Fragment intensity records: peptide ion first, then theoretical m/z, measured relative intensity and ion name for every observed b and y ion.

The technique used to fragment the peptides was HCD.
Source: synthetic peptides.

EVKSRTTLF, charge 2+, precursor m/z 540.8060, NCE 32
166.0863 739 y1
229.1183 70 b2
279.1703 200 y2
401.7245 20 b7^2+
426.7505 569 y7^2+
458.2665 160 b8^2+
476.2847 190 y8^2+
600.3464 30 b5
637.3668 110 y5
724.3988 909 y6
802.4418 80 b7
852.4938 999 y7
915.5258 160 b8
951.5622 30 y8

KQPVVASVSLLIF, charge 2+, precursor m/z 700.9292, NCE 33
166.0863 207 y1
257.1608 121 b2
279.1703 861 y2
312.1974 52 b6^2+
355.7134 121 b7^2+
405.2476 155 b8^2+
448.7636 551 b9^2+
453.2820 121 b4
505.3057 121 b10^2+
552.3504 224 b5
561.8477 69 b11^2+
623.3875 258 b6
710.4196 190 b7
809.4880 207 b8
896.5200 534 b9
1009.6041 999 b10
1122.6881 792 b11

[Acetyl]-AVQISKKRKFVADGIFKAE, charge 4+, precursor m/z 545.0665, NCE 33
148.0604 180 y1
213.1234 270 b2
219.0975 220 y2
247.6341 80 y4^2+
304.1761 40 y5^2+
341.1819 150 b3
347.1925 400 y3
454.2660 40 b4
466.9575 30 b12^3+
494.2609 999 y4
505.2998 50 b13^3+
524.3070 50 b14^3+
546.3226 20 y14^3+
562.0016 30 b15^3+
575.3333 90 y15^3+
607.3450 130 y5
611.0245 10 b16^3+
613.0280 170 y16^3+
614.8799 40 b10^2+
655.7142 140 y17^3+
664.3665 220 y6
677.4019 40 b18^3+
688.7370 130 y18^3+
699.9326 110 b12^2+
754.9328 30 y13^2+
757.4461 80 b13^2+
779.3934 90 y7
785.9568 569 b14^2+
818.9803 30 y14^2+
842.4988 100 b15^2+
850.4305 50 y8
862.4963 60 y15^2+
916.0331 30 b16^2+
919.0383 30 y16^2+

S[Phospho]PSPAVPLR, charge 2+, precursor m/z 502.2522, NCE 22
175.1190 40 y1
265.0584 330 b2
288.2030 20 y2
326.7107 310 y6^2+
352.0904 300 b3
370.2267 220 y7^2+
385.2558 539 y3
418.7531 20 y8^2+
484.3242 80 y4
520.1803 40 b5
555.3613 80 y5
619.2487 110 b6
652.4141 999 y6
739.4461 70 y7

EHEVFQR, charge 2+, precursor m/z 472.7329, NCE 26
175.1190 90 y1
267.1088 420 b2
303.1775 100 y2
396.1514 160 b3
408.2116 500 y6^2+
450.2459 480 y3
495.2198 40 b4
549.3143 450 y4
642.2882 20 b5
678.3569 999 y5
770.3468 10 b6

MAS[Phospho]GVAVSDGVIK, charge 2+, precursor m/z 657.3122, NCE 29
147.1128 70 y1
203.0849 120 b2
260.1969 90 y2
370.0832 60 b3
416.2867 110 y4
427.1047 20 b4
526.1731 40 b5
531.3137 50 y5
618.3457 420 y6
717.4141 310 y7
788.4512 999 y8
887.5197 80 y9
944.5411 120 y10
1111.5394 80 y11

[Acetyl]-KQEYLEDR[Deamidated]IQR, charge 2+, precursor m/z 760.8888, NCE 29
171.1128 100 b1
175.1190 180 y1
299.1714 779 b2
303.1775 120 y2
416.2616 130 y3
428.2140 370 b3
591.2773 130 b4
688.3737 320 y5
817.4163 529 y6
930.5003 559 y7
1093.5636 659 y8
1222.6062 999 y9
1350.6648 100 y10

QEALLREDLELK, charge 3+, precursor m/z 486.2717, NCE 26
147.1128 120 y1
258.1085 50 b2
260.1969 300 y2
389.2395 20 y3
451.7507 320 y7^2+
502.3235 80 y4
508.2928 999 y8^2+
564.8348 420 y9^2+
600.3533 709 y10^2+
617.3505 20 y5
655.8512 40 b11^2+
664.8746 120 y11^2+
746.3931 20 y6

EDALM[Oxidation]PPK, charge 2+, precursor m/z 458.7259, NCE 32
147.1128 90 y1
244.1656 240 y2
245.0768 50 b2
301.1725 20 y5^2+
316.1139 30 b3
341.2183 999 y3
488.2537 310 y4
601.3378 110 y5
672.3749 110 y6
787.4019 40 y7

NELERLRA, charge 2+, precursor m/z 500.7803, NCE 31
244.0928 837 b2
246.1561 116 y2
258.1743 523 y4^2+
357.1768 151 b3
359.2401 279 y3
379.2376 999 y6^2+
443.7589 128 y7^2+
456.2565 523 b7^2+
642.3206 151 b5
757.4679 70 y6

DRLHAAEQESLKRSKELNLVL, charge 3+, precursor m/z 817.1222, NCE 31
132.1019 182 y1
231.1703 726 y2
261.6428 91 b4^2+
272.1353 272 b2
297.1613 272 b5^2+
332.6799 272 b6^2+
385.2194 182 b3
397.2012 545 b7^2+
461.2305 817 b8^2+
522.2783 272 b4
525.7518 817 b9^2+
569.2678 454 b10^2+
593.3154 182 b5
664.3525 454 b6
767.9079 363 b13^2+
793.3951 636 b7
875.4714 454 b15^2+
939.9927 545 b16^2+
996.5347 817 b17^2+
1050.4963 272 b9
1053.5562 999 b18^2+
1110.0981 454 b19^2+

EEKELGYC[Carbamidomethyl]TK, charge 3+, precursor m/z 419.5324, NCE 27
147.1128 78 y1
194.0974 22 b3^2+
204.5992 33 y3^2+
248.1605 244 y2
286.1309 178 y4^2+
314.6416 67 y5^2+
371.1836 22 y6^2+
387.1874 22 b3
408.1911 910 y3
499.7524 78 y8^2+
516.2300 44 b4
564.2737 22 y9^2+
571.2545 511 y4
628.2759 999 y5
741.3600 44 y6
870.4026 22 y7

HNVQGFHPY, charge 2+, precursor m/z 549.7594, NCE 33
182.0812 60 y1
252.1091 270 b2
279.1339 999 y2
351.1775 80 b3
410.6961 110 b7^2+
416.1928 70 y3
459.2225 10 b8^2+
479.2361 60 b4
536.2576 60 b5
620.2827 50 y5
683.3260 320 b6
748.3413 40 y6
820.3849 200 b7
847.4097 90 y7
961.4526 120 y8